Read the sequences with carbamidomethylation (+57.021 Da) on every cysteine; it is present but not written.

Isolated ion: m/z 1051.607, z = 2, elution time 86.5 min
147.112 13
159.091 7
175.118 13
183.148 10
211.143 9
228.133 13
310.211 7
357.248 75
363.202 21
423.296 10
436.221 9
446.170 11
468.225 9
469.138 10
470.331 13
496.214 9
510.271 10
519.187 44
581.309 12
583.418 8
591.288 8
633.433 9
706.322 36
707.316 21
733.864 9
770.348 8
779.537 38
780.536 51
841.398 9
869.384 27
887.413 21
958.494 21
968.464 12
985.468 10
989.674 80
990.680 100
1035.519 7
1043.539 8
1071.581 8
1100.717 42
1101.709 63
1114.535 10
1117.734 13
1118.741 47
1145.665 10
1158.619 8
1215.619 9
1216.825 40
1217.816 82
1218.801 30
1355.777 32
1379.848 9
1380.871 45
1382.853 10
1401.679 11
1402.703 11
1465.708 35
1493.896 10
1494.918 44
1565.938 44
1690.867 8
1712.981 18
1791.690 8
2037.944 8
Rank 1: GLGYFANYVQPIPVLLPIK
P(correct): 99%
Modifications: none
Elemental formula: C104H160N22O24
Explained intensity: 31%
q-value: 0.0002
Protein: ATP synthase subunit a (atpB, P27178)
Residues: 183-201
Species: Synechocystis sp.
Measured neutral mass: 2101.199 Da
Order taken from the database: G1-G3, Y4-A6, Y8-V9, P11-I12, P13-V14, P17-I18
Fragment ions: y1 (147.112) | b3 (228.133) | int IPV (310.211) | y3 (357.248) | int IPVL (423.296) | y4 (470.331) | int YFAN (496.214) | y5 (583.418) | b6-H2O (591.288) | int PIPVLL (633.433) | b7-NH3 (706.322) | y7 (779.537) | b8-NH3 (869.384) | b9-NH3 (968.464) | b9 (985.468) | y9 (989.674) | y10-NH3 (1100.717) | y10 (1117.734) | y12 (1379.848) | b13-H2O (1402.703) | y13 (1493.896)

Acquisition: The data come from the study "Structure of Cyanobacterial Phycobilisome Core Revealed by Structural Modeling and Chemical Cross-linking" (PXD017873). Sample origin: Synechocystis sp. PCC 6803 substr. GT-S. The sample: treatment: BS3 chemical cross-linking. Digestion was done with trypsin. The mass spectrometer used for acquisition was Q Exactive HF.